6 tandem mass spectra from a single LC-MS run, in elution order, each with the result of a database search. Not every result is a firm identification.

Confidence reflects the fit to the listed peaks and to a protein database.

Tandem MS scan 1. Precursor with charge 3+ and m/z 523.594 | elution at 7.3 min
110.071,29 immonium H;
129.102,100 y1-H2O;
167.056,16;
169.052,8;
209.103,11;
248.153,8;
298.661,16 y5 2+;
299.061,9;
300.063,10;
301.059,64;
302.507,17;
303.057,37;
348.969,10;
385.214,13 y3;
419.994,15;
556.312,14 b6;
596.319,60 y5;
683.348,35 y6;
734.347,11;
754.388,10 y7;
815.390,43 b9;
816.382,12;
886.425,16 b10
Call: KIEGGAGSDASPNHTK (90%)

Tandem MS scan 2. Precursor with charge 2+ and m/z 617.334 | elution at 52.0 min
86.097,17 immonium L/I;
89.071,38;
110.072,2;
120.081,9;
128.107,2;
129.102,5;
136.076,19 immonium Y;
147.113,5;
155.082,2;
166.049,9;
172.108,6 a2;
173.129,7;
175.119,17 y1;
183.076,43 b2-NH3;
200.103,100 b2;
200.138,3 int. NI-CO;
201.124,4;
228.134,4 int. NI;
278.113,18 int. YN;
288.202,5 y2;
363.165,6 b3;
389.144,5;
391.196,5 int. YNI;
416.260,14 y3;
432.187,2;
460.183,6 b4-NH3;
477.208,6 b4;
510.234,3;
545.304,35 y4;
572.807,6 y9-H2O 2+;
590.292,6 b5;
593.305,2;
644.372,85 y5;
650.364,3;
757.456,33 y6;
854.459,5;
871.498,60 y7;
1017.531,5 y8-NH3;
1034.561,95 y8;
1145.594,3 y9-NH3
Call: AQYNIVEQIR (99%)

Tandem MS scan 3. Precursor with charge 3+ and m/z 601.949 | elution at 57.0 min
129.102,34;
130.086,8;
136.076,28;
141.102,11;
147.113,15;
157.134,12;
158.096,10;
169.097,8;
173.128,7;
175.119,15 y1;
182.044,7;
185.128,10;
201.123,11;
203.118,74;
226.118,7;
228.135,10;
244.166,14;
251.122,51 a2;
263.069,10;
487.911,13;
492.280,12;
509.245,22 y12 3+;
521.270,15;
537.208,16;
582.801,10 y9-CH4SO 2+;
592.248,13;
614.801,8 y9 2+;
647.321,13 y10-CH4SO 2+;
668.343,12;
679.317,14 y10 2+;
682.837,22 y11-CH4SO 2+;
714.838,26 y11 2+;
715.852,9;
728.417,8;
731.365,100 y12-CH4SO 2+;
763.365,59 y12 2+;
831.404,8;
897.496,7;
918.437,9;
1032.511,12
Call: FMPAENRDNFFIM[Oxidation]R (90%)

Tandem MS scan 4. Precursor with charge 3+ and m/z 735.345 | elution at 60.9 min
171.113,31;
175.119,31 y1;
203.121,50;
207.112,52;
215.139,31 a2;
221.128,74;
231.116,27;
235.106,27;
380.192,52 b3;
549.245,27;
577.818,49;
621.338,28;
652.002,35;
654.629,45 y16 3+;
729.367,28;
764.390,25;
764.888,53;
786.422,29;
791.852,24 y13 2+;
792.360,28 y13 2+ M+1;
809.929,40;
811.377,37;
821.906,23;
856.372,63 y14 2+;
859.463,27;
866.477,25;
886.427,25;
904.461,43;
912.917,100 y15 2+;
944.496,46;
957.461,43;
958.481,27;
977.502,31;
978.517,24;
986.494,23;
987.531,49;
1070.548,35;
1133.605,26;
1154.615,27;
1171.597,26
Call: [Acetyl]-SLHLEDEEIDEYRDGSVR (60%)

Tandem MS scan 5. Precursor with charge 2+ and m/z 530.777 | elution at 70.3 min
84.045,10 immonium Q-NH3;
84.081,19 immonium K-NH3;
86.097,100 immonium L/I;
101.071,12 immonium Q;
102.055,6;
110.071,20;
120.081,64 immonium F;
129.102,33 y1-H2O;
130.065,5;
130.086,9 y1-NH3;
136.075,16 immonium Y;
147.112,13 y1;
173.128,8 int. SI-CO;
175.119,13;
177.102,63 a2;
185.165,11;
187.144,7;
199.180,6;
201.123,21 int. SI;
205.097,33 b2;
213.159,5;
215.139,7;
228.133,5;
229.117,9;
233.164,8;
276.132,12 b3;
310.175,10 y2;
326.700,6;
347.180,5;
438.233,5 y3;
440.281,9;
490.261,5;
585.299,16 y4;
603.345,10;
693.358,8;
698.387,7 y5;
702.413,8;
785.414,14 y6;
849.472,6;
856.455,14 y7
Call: GFASIFQYK (99%)

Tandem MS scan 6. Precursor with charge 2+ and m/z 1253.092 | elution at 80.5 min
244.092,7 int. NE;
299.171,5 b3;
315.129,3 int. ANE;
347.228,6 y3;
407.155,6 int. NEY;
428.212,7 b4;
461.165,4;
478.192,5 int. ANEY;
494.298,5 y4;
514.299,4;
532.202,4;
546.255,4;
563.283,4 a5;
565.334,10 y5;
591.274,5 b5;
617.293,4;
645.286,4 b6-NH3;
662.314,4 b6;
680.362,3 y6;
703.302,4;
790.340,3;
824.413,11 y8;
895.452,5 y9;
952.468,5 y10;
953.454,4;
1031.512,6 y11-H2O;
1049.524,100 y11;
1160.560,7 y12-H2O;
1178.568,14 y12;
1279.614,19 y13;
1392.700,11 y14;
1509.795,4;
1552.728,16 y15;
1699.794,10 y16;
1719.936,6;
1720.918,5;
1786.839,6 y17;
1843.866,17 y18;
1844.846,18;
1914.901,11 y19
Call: LANEYAGSFC[Carbamidomethyl]LTEPGAGSDAFSLK (90%)

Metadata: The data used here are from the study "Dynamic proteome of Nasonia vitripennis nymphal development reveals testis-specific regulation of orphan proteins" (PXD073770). The sample material stems from Nasonia vitripennis. Tissues crushed in liquid nitrogen, lysed in PBS with 0.1% SDS and protease inhibitors; 15 µg short-run SDS-PAGE, single band in-gel reduced, alkylated, trypsin-digested; label-free nanoLC-MS/MS on Q Exactive HF. Proteolysis was carried out with trypsin. MS instrument: Q Exactive HF.